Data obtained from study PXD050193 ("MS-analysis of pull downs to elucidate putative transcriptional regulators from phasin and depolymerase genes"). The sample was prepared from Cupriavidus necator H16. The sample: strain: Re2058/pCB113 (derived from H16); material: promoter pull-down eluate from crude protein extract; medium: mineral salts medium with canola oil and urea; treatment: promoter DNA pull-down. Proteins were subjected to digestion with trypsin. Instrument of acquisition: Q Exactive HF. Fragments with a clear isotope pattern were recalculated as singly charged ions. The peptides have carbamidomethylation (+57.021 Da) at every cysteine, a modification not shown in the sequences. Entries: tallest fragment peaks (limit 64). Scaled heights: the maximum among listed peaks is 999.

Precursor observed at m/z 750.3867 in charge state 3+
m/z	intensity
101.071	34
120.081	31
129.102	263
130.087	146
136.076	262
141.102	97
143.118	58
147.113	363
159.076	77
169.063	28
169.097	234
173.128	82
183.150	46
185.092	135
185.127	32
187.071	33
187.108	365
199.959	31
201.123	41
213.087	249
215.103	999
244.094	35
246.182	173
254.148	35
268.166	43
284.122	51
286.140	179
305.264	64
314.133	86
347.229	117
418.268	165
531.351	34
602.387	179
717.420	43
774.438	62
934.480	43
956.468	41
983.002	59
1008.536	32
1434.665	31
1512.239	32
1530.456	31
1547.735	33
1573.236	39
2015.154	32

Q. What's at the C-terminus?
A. Lysine (K)

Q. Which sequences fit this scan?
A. VDAPDTFERPIYAGN[Deamidated]AIATVK [99%]

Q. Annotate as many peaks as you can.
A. y1 at 147.113; y2 at 246.182; y3 at 347.229; y4 at 418.268; y5 at 531.351; y6 at 602.387; y7 at 717.420; y8 at 774.438; y10 at 1008.536; b2 at 215.103; b3 at 286.140; y1-H2O at 129.102; y1-NH3 at 130.087; y4-NH3(2+) at 201.123; a2 at 187.108; int. AP-CO at 141.102; int. DA-CO at 159.076; int. AP at 169.097; int. PD-CO at 185.092; int. AI at 185.127; int. DA at 187.071; int. PD at 213.087; int. AGN[Deamidated] at 244.094; int. DAP at 284.122; int. PDT at 314.133; F immonium at 120.081; Y immonium at 136.076

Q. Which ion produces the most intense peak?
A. The peak at m/z 215.103 belongs to b2, i.e. the first 2 residues (VD), charge 1+.

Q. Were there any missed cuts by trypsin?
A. Missed cleavages: none.

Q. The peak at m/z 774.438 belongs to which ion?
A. Ion y8 is the peak at m/z 774.438: the last 8 residues (GNAIATVK), charge 1+.

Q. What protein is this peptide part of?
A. Electron transfer flavoprotein subunit alpha (fixB, Q0KDF9), residues 117 to 137.